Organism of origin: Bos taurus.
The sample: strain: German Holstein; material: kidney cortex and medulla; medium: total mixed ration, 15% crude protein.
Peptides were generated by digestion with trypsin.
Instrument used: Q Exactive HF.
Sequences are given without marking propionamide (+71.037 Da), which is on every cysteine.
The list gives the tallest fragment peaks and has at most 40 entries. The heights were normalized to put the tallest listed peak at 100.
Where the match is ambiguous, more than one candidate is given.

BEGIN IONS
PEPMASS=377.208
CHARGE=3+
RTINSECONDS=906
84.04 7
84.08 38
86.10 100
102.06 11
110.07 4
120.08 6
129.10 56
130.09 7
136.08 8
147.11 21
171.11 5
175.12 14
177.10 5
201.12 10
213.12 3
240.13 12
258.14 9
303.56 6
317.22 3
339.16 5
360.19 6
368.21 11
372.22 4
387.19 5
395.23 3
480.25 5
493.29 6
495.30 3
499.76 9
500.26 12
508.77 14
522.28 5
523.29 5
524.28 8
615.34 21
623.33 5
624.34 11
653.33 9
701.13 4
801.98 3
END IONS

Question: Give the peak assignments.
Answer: 86.10 is imm(L/I), 129.10 is y(1)-H2O, 84.08 is imm(K-NH3), 147.11 is y(1), 615.34 is y(5), 508.77 is y(9)(2+), 240.13 is b(3)-H2O, 500.26 is y(4)-H2O, 102.06 is imm(E), 499.76 is y(9)-H2O(2+), 258.14 is b(3), 130.09 is y(1)-NH3, 84.04 is imm(E-H2O), 387.19 is b(4), 480.25 is y(8)(2+), 171.11 is b(2), 372.22 is y(6)(2+)

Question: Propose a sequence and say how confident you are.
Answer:
1. IGSEKPLEEK	99%